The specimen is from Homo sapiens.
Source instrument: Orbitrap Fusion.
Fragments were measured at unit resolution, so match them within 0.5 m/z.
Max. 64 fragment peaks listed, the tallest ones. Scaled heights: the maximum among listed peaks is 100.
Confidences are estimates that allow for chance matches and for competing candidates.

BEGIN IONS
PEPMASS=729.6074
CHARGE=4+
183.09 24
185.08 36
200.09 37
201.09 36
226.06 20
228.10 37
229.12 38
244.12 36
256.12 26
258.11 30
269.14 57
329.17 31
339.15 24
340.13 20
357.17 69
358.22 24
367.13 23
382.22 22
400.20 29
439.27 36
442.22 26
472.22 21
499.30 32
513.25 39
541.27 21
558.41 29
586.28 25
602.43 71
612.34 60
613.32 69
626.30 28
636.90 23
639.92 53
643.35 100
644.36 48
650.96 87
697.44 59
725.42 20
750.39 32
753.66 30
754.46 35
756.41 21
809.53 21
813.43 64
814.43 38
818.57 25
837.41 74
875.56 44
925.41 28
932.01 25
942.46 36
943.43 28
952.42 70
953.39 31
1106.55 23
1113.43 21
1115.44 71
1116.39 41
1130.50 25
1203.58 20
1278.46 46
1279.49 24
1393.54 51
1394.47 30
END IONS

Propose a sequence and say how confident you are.
VEQIAAIAQELNELDYYDSHNVNTR[Label:13C(6)15N(4)]
Match confidence: confident

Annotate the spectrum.
* 185.08 = y1
* 400.20 = y3
* 499.30 = y4
* 613.32 = y5
* 750.39 = y6
* 837.41 = y7
* 952.42 = y8
* 1115.44 = y9
* 558.41 = y9^2+
* 1278.46 = y10
* 639.92 = y10^2+
* 1393.54 = y11
* 753.66 = y12^2+
* 818.57 = y13^2+
* 875.56 = y14^2+
* 932.01 = y15^2+
* 229.12 = b2
* 357.17 = b3
* 541.27 = b5
* 612.34 = b6
* 725.42 = b7
* 382.22 = y3-H2O
* 809.53 = y13-H2O^2+
* 339.15 = b3-H2O
* 329.17 = a3
* 442.22 = a4
* 697.44 = y11^2+ or a7
* 358.22 = b3 iso1
* 953.39 = y8 iso1
* 1116.39 = y9 iso1
* 1279.49 = y10 iso1
* 1394.47 = y11 iso1

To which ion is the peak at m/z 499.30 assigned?
For m/z 499.30, the assignment is y4: the last 4 residues (VNTR), charge 1+.

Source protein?
Alpha-actinin-4 (ACTN4, O43707), residues 470 to 494.

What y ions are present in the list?
y1, y3, y4, y5, y6, y7, y8, y9, y10, y11, y12, y13, y14 and y15.

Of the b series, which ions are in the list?
b2, b3, b5, b6 and b7.